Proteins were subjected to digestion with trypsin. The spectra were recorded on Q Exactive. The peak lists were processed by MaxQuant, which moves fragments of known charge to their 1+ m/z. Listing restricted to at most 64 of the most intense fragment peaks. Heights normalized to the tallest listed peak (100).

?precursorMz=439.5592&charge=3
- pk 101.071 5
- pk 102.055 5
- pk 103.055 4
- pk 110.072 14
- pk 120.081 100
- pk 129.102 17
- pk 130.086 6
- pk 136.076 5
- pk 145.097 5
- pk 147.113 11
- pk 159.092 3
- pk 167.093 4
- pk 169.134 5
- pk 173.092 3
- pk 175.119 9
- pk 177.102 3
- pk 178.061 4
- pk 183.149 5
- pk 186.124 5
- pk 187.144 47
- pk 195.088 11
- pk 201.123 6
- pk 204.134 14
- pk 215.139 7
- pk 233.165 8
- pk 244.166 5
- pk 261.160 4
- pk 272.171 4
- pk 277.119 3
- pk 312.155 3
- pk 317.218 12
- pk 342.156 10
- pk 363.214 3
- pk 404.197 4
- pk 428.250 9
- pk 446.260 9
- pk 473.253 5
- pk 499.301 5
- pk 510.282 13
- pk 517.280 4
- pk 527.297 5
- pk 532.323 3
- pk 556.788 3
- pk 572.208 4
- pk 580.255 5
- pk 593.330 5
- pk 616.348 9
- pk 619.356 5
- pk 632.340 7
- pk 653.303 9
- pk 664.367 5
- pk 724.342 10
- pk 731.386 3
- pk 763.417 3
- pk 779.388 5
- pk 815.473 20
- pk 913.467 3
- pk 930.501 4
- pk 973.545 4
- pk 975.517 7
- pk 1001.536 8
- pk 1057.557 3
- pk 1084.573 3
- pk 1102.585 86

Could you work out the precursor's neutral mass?
It comes to 1315.656 Da, via (m/z − 1.00728) × 3.

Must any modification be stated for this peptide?
None to report.

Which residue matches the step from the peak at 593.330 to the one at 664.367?
The residue mass of alanine (A) is 71.037, which matches the gap of 71.037.

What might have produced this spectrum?
FGHPVDAFELGK
Est. probability: 99%
Lower-ranked matches: n/a

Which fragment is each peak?
147.113 = y1 | 204.134 = y2 | 317.218 = y3 | 446.260 = y4 | 593.330 = y5 | 664.367 = y6 | 779.388 = y7 | 975.517 = y9 | 556.788 = y10++ | 342.156 = b3 | 653.303 = b6 | 724.342 = b7 | 129.102 = y1-H2O | 130.086 = y1-NH3 | 186.124 = y2-H2O | 428.250 = y4-H2O | 177.102 = a2 | 312.155 = internal PVD | 102.055 = imm E | 110.072 = imm H | 120.081 = imm F

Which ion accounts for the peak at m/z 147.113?
That peak, m/z 147.113, is y1: the last residue (K), charge 1+.

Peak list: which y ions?
y1, y2, y3, y4, y5, y6, y7, y9 and y10.

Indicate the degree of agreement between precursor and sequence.
With a calculated m/z of 439.5593, the error comes to -0.2 ppm.